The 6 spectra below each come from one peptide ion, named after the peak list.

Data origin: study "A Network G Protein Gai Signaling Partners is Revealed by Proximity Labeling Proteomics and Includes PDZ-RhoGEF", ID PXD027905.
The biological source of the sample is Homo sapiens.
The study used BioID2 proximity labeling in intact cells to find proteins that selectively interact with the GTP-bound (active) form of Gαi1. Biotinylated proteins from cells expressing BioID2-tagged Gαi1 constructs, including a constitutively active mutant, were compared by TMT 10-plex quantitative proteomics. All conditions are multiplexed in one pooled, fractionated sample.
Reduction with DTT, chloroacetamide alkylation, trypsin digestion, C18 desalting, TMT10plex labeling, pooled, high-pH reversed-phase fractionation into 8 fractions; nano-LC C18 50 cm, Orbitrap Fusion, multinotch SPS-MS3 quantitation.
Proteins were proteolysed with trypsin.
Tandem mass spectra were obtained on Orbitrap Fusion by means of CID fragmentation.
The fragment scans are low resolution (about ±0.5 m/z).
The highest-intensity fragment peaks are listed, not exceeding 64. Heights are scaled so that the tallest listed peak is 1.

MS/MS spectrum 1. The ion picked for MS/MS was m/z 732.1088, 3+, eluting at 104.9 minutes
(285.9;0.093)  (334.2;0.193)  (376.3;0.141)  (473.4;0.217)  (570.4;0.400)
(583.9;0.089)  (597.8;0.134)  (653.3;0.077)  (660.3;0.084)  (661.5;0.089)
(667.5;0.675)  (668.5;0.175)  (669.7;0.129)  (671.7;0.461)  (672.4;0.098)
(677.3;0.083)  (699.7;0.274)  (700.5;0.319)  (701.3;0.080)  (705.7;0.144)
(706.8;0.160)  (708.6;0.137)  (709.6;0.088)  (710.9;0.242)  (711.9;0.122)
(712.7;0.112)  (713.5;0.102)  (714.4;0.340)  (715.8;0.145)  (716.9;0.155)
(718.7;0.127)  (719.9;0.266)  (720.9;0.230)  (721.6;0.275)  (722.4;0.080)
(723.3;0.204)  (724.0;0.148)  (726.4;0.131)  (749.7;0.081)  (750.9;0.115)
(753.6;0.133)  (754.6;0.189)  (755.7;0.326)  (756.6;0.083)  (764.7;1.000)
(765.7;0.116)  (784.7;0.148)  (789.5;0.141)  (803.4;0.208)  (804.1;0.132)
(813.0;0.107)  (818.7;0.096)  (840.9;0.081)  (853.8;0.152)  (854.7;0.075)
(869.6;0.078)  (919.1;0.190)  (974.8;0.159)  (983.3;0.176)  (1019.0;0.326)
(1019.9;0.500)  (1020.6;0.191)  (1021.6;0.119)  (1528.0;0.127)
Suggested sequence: [TMT6plex]-QVAVRPQSVFVSPPPK[TMT6plex]
Estimated confidence: secure
Mods: a TMT 6/10/11-plex tag on the N-terminus and a TMT 6/10/11-plex tag on K16
Protein match: SH3 and PX domain-containing protein 2A (SH3PXD2A, Q5TCZ1)
Taxon: Homo sapiens
Assigned peaks:
(285.9;0.093)(y3²⁺)  (334.2;0.193)(?)  (376.3;0.141)(y1)  (473.4;0.217)(y2)  (570.4;0.400)(y3)
(583.9;0.089)(?)  (597.8;0.134)(b9²⁺)  (653.3;0.077)(?)  (660.3;0.084)(?)  (661.5;0.089)(?)
(667.5;0.675)(y4)  (668.5;0.175)(y4 iso1)  (669.7;0.129)(?)  (671.7;0.461)(b10²⁺)  (672.4;0.098)(?)
(677.3;0.083)(?)  (699.7;0.274)(?)  (700.5;0.319)(?)  (701.3;0.080)(?)  (705.7;0.144)(?)
(706.8;0.160)(y11²⁺)  (708.6;0.137)(?)  (709.6;0.088)(?)  (710.9;0.242)(?)  (711.9;0.122)(?)
(712.7;0.112)(?)  (713.5;0.102)(?)  (714.4;0.340)(?)  (715.8;0.145)(?)  (716.9;0.155)(?)
(718.7;0.127)(?)  (719.9;0.266)(?)  (720.9;0.230)(?)  (721.6;0.275)(?)  (722.4;0.080)(?)
(723.3;0.204)(?)  (724.0;0.148)(?)  (726.4;0.131)(precursor-H2O³⁺)  (749.7;0.081)(?)  (750.9;0.115)(?)
(753.6;0.133)(?)  (754.6;0.189)(y5)  (755.7;0.326)(b12-H2O²⁺)  (756.6;0.083)(?)  (764.7;1.000)(b12²⁺)
(765.7;0.116)(?)  (784.7;0.148)(y12²⁺)  (789.5;0.141)(?)  (803.4;0.208)(?)  (804.1;0.132)(b13-H2O²⁺)
(813.0;0.107)(b13²⁺)  (818.7;0.096)(?)  (840.9;0.081)(?)  (853.8;0.152)(y6)  (854.7;0.075)(y6 iso1)
(869.6;0.078)(y14²⁺)  (919.1;0.190)(y15²⁺)  (974.8;0.159)(?)  (983.3;0.176)(?)  (1019.0;0.326)(?)
(1019.9;0.500)(?)  (1020.6;0.191)(?)  (1021.6;0.119)(?)  (1528.0;0.127)(b12)

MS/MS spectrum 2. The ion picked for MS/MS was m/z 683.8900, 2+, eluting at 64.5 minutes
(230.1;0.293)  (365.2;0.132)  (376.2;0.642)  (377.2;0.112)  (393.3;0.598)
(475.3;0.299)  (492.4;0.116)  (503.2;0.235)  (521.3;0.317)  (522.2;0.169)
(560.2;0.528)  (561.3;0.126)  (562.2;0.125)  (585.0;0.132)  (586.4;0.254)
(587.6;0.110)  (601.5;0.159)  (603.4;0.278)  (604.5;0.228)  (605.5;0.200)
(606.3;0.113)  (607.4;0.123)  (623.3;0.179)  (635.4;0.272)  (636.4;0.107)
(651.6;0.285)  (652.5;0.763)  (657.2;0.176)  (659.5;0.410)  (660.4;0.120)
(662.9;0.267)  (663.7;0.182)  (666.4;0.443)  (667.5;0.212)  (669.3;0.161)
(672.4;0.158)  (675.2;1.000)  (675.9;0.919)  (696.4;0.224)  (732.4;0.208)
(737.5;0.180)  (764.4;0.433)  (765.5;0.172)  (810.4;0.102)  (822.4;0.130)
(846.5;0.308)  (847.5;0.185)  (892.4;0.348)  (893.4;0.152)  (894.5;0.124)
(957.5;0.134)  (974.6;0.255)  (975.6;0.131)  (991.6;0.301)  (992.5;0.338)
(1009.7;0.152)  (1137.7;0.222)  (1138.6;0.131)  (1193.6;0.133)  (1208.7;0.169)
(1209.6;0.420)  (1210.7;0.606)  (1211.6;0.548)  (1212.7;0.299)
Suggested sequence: [TMT6plex]-YQNEQVK[TMT6plex]
Estimated confidence: secure
Mods: a TMT 6/10/11-plex tag on the N-terminus and a TMT 6/10/11-plex tag on K7
Protein match: Ankyrin repeat domain-containing protein 26 (ANKRD26, Q9UPS8)
Taxon: Homo sapiens
Assigned peaks:
(230.1;0.293)(?)  (365.2;0.132)(a1)  (376.2;0.642)(y1)  (377.2;0.112)(y1 iso1)  (393.3;0.598)(b1)
(475.3;0.299)(y2)  (492.4;0.116)(?)  (503.2;0.235)(b2-H2O)  (521.3;0.317)(b2)  (522.2;0.169)(?)
(560.2;0.528)(?)  (561.3;0.126)(?)  (562.2;0.125)(?)  (585.0;0.132)(?)  (586.4;0.254)(y3-NH3)
(587.6;0.110)(?)  (601.5;0.159)(?)  (603.4;0.278)(y3)  (604.5;0.228)(?)  (605.5;0.200)(?)
(606.3;0.113)(?)  (607.4;0.123)(a3)  (623.3;0.179)(?)  (635.4;0.272)(b3)  (636.4;0.107)(b3 iso1)
(651.6;0.285)(?)  (652.5;0.763)(?)  (657.2;0.176)(?)  (659.5;0.410)(?)  (660.4;0.120)(?)
(662.9;0.267)(?)  (663.7;0.182)(?)  (666.4;0.443)(?)  (667.5;0.212)(?)  (669.3;0.161)(?)
(672.4;0.158)(?)  (675.2;1.000)(precursor-H2O²⁺)  (675.9;0.919)(?)  (696.4;0.224)(?)  (732.4;0.208)(y4)
(737.5;0.180)(?)  (764.4;0.433)(b4)  (765.5;0.172)(b4 iso1)  (810.4;0.102)(?)  (822.4;0.130)(?)
(846.5;0.308)(y5)  (847.5;0.185)(y5 iso1)  (892.4;0.348)(b5)  (893.4;0.152)(b5 iso1)  (894.5;0.124)(?)
(957.5;0.134)(y6-NH3)  (974.6;0.255)(y6)  (975.6;0.131)(y6 iso1)  (991.6;0.301)(b6)  (992.5;0.338)(?)
(1009.7;0.152)(?)  (1137.7;0.222)(?)  (1138.6;0.131)(?)  (1193.6;0.133)(?)  (1208.7;0.169)(?)
(1209.6;0.420)(?)  (1210.7;0.606)(?)  (1211.6;0.548)(?)  (1212.7;0.299)(?)

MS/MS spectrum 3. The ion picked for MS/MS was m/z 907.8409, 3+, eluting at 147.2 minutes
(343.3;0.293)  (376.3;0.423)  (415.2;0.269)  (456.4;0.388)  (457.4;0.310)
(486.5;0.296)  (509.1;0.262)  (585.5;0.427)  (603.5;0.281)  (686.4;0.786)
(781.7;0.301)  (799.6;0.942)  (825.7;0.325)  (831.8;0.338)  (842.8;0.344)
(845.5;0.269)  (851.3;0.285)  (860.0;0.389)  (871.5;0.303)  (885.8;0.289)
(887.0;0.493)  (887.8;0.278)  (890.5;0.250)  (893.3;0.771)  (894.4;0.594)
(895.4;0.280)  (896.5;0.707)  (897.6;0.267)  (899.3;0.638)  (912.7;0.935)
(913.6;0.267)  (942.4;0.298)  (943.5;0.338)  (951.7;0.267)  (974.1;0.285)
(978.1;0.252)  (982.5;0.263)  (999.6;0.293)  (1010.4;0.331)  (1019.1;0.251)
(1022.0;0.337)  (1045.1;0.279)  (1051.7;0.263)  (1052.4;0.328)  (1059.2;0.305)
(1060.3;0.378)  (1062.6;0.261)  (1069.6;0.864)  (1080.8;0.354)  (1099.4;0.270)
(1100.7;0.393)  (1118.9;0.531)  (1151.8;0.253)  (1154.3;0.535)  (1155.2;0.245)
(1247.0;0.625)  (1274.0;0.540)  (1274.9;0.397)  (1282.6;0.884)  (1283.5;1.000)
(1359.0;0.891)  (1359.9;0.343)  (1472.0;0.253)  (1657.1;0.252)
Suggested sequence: [TMT6plex]-GQAVTLLPFFTSLTGGSLEELRR
Estimated confidence: probable
Mods: a TMT 6/10/11-plex tag on the N-terminus
Protein match: DNA-dependent protein kinase catalytic subunit (PRKDC, P78527)
Taxon: Homo sapiens
Assigned peaks:
(343.3;0.293)(?)  (376.3;0.423)(?)  (415.2;0.269)(b2)  (456.4;0.388)(?)  (457.4;0.310)(?)
(486.5;0.296)(b3)  (509.1;0.262)(y9²⁺)  (585.5;0.427)(b4)  (603.5;0.281)(?)  (686.4;0.786)(b5)
(781.7;0.301)(?)  (799.6;0.942)(b6)  (825.7;0.325)(?)  (831.8;0.338)(?)  (842.8;0.344)(?)
(845.5;0.269)(?)  (851.3;0.285)(?)  (860.0;0.389)(?)  (871.5;0.303)(?)  (885.8;0.289)(?)
(887.0;0.493)(?)  (887.8;0.278)(?)  (890.5;0.250)(?)  (893.3;0.771)(?)  (894.4;0.594)(?)
(895.4;0.280)(?)  (896.5;0.707)(?)  (897.6;0.267)(?)  (899.3;0.638)(?)  (912.7;0.935)(b7)
(913.6;0.267)(b7 iso1)  (942.4;0.298)(?)  (943.5;0.338)(?)  (951.7;0.267)(?)  (974.1;0.285)(?)
(978.1;0.252)(?)  (982.5;0.263)(?)  (999.6;0.293)(y9-NH3)  (1010.4;0.331)(?)  (1019.1;0.251)(?)
(1022.0;0.337)(?)  (1045.1;0.279)(?)  (1051.7;0.263)(?)  (1052.4;0.328)(?)  (1059.2;0.305)(?)
(1060.3;0.378)(?)  (1062.6;0.261)(?)  (1069.6;0.864)(y19²⁺)  (1080.8;0.354)(?)  (1099.4;0.270)(?)
(1100.7;0.393)(?)  (1118.9;0.531)(y20²⁺)  (1151.8;0.253)(?)  (1154.3;0.535)(y21²⁺)  (1155.2;0.245)(?)
(1247.0;0.625)(?)  (1274.0;0.540)(?)  (1274.9;0.397)(?)  (1282.6;0.884)(?)  (1283.5;1.000)(?)
(1359.0;0.891)(?)  (1359.9;0.343)(?)  (1472.0;0.253)(?)  (1657.1;0.252)(?)

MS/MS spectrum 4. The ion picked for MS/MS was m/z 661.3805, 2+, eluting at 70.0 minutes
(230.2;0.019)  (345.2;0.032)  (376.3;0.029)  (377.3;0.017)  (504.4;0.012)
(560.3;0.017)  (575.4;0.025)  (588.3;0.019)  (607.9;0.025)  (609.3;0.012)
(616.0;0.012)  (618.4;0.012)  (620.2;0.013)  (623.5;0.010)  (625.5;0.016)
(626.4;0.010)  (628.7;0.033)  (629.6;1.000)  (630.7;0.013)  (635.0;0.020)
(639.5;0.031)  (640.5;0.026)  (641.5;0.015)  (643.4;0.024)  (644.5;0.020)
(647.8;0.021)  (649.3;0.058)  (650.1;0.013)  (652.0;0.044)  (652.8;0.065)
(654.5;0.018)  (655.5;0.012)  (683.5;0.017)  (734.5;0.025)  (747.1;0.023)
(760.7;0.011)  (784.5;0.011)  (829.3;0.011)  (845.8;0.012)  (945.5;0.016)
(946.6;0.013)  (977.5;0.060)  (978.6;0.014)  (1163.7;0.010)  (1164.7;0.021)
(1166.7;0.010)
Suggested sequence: [TMT6plex]-M[Oxidation]AGLEAQK[TMT6plex]
Estimated confidence: probable
Mods: a TMT 6/10/11-plex tag on the N-terminus, oxidation on M1 and a TMT 6/10/11-plex tag on K8
Protein match: Tyrosine-protein phosphatase non-receptor type 14 (PTPN14, Q15678)
Taxon: Homo sapiens
Assigned peaks:
(230.2;0.019)(?)  (345.2;0.032)(?)  (376.3;0.029)(y1)  (377.3;0.017)(?)  (504.4;0.012)(?)
(560.3;0.017)(?)  (575.4;0.025)(y3)  (588.3;0.019)(?)  (607.9;0.025)(?)  (609.3;0.012)(?)
(616.0;0.012)(?)  (618.4;0.012)(?)  (620.2;0.013)(?)  (623.5;0.010)(?)  (625.5;0.016)(?)
(626.4;0.010)(?)  (628.7;0.033)(?)  (629.6;1.000)(?)  (630.7;0.013)(?)  (635.0;0.020)(?)
(639.5;0.031)(?)  (640.5;0.026)(?)  (641.5;0.015)(?)  (643.4;0.024)(?)  (644.5;0.020)(?)
(647.8;0.021)(?)  (649.3;0.058)(?)  (650.1;0.013)(?)  (652.0;0.044)(?)  (652.8;0.065)(?)
(654.5;0.018)(?)  (655.5;0.012)(?)  (683.5;0.017)(?)  (734.5;0.025)(?)  (747.1;0.023)(?)
(760.7;0.011)(?)  (784.5;0.011)(?)  (829.3;0.011)(?)  (845.8;0.012)(?)  (945.5;0.016)(?)
(946.6;0.013)(?)  (977.5;0.060)(?)  (978.6;0.014)(?)  (1163.7;0.010)(?)  (1164.7;0.021)(?)
(1166.7;0.010)(?)

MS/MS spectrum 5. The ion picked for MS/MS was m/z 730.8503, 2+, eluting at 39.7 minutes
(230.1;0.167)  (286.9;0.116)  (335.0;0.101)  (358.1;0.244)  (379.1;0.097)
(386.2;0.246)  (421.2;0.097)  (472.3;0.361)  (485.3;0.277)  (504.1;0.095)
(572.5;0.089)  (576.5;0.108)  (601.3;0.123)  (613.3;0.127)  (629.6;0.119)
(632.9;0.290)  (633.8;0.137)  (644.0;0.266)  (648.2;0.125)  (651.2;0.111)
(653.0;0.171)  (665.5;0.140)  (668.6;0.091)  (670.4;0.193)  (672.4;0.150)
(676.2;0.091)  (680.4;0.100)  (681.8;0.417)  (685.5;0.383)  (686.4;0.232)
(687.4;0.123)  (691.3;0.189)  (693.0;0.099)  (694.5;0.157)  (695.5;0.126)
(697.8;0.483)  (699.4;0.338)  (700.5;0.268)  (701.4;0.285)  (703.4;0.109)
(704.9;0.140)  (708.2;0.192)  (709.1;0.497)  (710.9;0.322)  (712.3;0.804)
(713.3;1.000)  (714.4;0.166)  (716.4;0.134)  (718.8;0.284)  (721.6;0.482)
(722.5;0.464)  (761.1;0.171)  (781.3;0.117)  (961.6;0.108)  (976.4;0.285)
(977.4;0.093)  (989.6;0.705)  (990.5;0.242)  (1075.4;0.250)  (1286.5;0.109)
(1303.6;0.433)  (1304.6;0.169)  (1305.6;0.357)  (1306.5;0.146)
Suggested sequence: [TMT6plex]-GVVSQC[Carbamidomethyl]EHC[Carbamidomethyl]R
Estimated confidence: secure
Mods: a TMT 6/10/11-plex tag on the N-terminus, carbamidomethylation on C6 and carbamidomethylation on C9
Protein match: Zinc finger MYM-type protein 3 (ZMYM3, Q14202)
Taxon: Homo sapiens
Assigned peaks:
(230.1;0.167)(?)  (286.9;0.116)(?)  (335.0;0.101)(y2)  (358.1;0.244)(a2)  (379.1;0.097)(?)
(386.2;0.246)(b2)  (421.2;0.097)(?)  (472.3;0.361)(y3)  (485.3;0.277)(b3)  (504.1;0.095)(?)
(572.5;0.089)(b4)  (576.5;0.108)(?)  (601.3;0.123)(y4)  (613.3;0.127)(?)  (629.6;0.119)(?)
(632.9;0.290)(?)  (633.8;0.137)(?)  (644.0;0.266)(?)  (648.2;0.125)(?)  (651.2;0.111)(?)
(653.0;0.171)(?)  (665.5;0.140)(?)  (668.6;0.091)(?)  (670.4;0.193)(?)  (672.4;0.150)(?)
(676.2;0.091)(?)  (680.4;0.100)(?)  (681.8;0.417)(?)  (685.5;0.383)(?)  (686.4;0.232)(?)
(687.4;0.123)(?)  (691.3;0.189)(?)  (693.0;0.099)(?)  (694.5;0.157)(?)  (695.5;0.126)(?)
(697.8;0.483)(?)  (699.4;0.338)(?)  (700.5;0.268)(?)  (701.4;0.285)(?)  (703.4;0.109)(?)
(704.9;0.140)(?)  (708.2;0.192)(?)  (709.1;0.497)(?)  (710.9;0.322)(?)  (712.3;0.804)(?)
(713.3;1.000)(?)  (714.4;0.166)(?)  (716.4;0.134)(?)  (718.8;0.284)(?)  (721.6;0.482)(precursor-H2O²⁺)
(722.5;0.464)(?)  (761.1;0.171)(y5)  (781.3;0.117)(?)  (961.6;0.108)(?)  (976.4;0.285)(y7)
(977.4;0.093)(y7 iso1)  (989.6;0.705)(b7)  (990.5;0.242)(b7 iso1)  (1075.4;0.250)(y8)  (1286.5;0.109)(b9)
(1303.6;0.433)(?)  (1304.6;0.169)(?)  (1305.6;0.357)(?)  (1306.5;0.146)(?)

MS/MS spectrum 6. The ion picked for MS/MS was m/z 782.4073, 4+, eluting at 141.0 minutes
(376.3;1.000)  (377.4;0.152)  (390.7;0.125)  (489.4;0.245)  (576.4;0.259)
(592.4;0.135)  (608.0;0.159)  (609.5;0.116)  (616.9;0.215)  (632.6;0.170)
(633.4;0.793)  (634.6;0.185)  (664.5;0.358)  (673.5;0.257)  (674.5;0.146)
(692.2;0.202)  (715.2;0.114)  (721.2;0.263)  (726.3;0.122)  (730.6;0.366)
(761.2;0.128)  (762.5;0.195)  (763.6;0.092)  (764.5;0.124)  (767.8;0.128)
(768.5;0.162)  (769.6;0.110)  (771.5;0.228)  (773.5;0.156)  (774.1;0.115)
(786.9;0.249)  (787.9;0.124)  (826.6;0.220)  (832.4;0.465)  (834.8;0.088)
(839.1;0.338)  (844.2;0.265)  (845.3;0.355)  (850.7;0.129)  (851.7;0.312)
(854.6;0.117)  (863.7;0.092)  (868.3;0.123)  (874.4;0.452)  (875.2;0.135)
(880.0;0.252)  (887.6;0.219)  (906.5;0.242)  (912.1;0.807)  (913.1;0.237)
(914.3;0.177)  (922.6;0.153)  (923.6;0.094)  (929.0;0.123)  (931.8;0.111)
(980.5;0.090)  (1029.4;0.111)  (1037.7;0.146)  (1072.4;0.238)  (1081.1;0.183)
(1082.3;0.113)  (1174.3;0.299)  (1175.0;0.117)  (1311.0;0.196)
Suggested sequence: [TMT6plex]-TC[Carbamidomethyl]AHLFTATINLNSANDSWFGSLK[TMT6plex]
Estimated confidence: secure
Mods: a TMT 6/10/11-plex tag on the N-terminus, carbamidomethylation on C2 and a TMT 6/10/11-plex tag on K24
Protein match: Tight junction protein 2 (TJP2, Q9UDY2)
Taxon: Homo sapiens
Assigned peaks:
(376.3;1.000)(y1)  (377.4;0.152)(y1 iso1)  (390.7;0.125)(?)  (489.4;0.245)(y2)  (576.4;0.259)(y3)
(592.4;0.135)(?)  (608.0;0.159)(?)  (609.5;0.116)(?)  (616.9;0.215)(b9²⁺)  (632.6;0.170)(?)
(633.4;0.793)(y4)  (634.6;0.185)(y4 iso1)  (664.5;0.358)(?)  (673.5;0.257)(b10²⁺)  (674.5;0.146)(?)
(692.2;0.202)(?)  (715.2;0.114)(?)  (721.2;0.263)(?)  (726.3;0.122)(?)  (730.6;0.366)(b11²⁺)
(761.2;0.128)(?)  (762.5;0.195)(y5-H2O)  (763.6;0.092)(y5-H2O iso1)  (764.5;0.124)(?)  (767.8;0.128)(?)
(768.5;0.162)(?)  (769.6;0.110)(?)  (771.5;0.228)(?)  (773.5;0.156)(?)  (774.1;0.115)(?)
(786.9;0.249)(b12²⁺)  (787.9;0.124)(?)  (826.6;0.220)(?)  (832.4;0.465)(?)  (834.8;0.088)(y13²⁺)
(839.1;0.338)(?)  (844.2;0.265)(b13²⁺)  (845.3;0.355)(?)  (850.7;0.129)(?)  (851.7;0.312)(?)
(854.6;0.117)(?)  (863.7;0.092)(?)  (868.3;0.123)(?)  (874.4;0.452)(?)  (875.2;0.135)(?)
(880.0;0.252)(?)  (887.6;0.219)(b14²⁺)  (906.5;0.242)(?)  (912.1;0.807)(?)  (913.1;0.237)(?)
(914.3;0.177)(?)  (922.6;0.153)(?)  (923.6;0.094)(?)  (929.0;0.123)(?)  (931.8;0.111)(?)
(980.5;0.090)(b16²⁺)  (1029.4;0.111)(?)  (1037.7;0.146)(b17²⁺)  (1072.4;0.238)(?)  (1081.1;0.183)(b18²⁺)
(1082.3;0.113)(?)  (1174.3;0.299)(b19²⁺)  (1175.0;0.117)(?)  (1311.0;0.196)(?)